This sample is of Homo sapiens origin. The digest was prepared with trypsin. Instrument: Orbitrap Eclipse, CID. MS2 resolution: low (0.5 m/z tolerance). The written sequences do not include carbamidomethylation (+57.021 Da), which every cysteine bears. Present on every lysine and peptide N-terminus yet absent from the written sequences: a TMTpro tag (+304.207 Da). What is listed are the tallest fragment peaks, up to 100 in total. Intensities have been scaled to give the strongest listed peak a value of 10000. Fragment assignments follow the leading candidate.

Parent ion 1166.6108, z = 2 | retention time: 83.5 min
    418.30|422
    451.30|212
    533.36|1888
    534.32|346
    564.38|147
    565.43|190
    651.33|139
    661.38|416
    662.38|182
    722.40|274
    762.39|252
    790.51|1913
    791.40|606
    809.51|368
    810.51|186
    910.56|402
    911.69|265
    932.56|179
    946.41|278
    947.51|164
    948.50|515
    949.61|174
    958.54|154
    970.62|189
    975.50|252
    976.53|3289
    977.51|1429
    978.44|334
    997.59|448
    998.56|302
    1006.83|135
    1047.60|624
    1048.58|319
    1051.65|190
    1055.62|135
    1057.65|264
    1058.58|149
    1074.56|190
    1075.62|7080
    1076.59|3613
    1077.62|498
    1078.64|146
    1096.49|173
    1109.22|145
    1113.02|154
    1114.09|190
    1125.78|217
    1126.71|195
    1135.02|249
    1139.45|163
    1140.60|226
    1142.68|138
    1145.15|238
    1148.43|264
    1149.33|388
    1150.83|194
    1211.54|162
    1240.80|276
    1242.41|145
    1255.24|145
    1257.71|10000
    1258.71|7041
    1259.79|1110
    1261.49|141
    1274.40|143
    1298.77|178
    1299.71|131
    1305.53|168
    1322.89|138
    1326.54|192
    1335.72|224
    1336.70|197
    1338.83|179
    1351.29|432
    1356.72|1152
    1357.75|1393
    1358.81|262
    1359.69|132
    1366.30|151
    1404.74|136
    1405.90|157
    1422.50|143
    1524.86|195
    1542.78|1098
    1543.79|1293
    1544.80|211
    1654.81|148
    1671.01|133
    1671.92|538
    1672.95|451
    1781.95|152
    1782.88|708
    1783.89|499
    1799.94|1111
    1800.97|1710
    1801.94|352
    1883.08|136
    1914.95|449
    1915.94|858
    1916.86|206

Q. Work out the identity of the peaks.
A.
451.30: y3
722.40: y6
809.51: y7
910.56: y8
997.59: y9
1257.71: y11
1356.72: y12
1542.78: y13
1671.92: y14
1799.94: y15
1914.95: y16
418.30: b1
533.36: b2
661.38: b3
790.51: b4
976.53: b5
1075.62: b6
1335.72: b8
1240.80: y11-NH3
1782.88: y15-NH3
1057.65: b6-H2O
762.39: a4
948.50: a5
1047.60: a6
534.32: b2 iso1
662.38: b3 iso1
810.51: y7 iso1
911.69: y8 iso1
977.51: b5 iso1
998.56: y9 iso1
1076.59: b6 iso1
1258.71: y11 iso1
1336.70: b8 iso1
1543.79: y13 iso1
1672.95: y14 iso1
1783.89: y15-NH3 iso1

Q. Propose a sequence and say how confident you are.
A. LDQEWVPYSTSASLYIR
Confidence: confident

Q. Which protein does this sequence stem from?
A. Branched-chain-amino-acid aminotransferase, cytosolic (BCAT1, P54687), residues 147 to 163.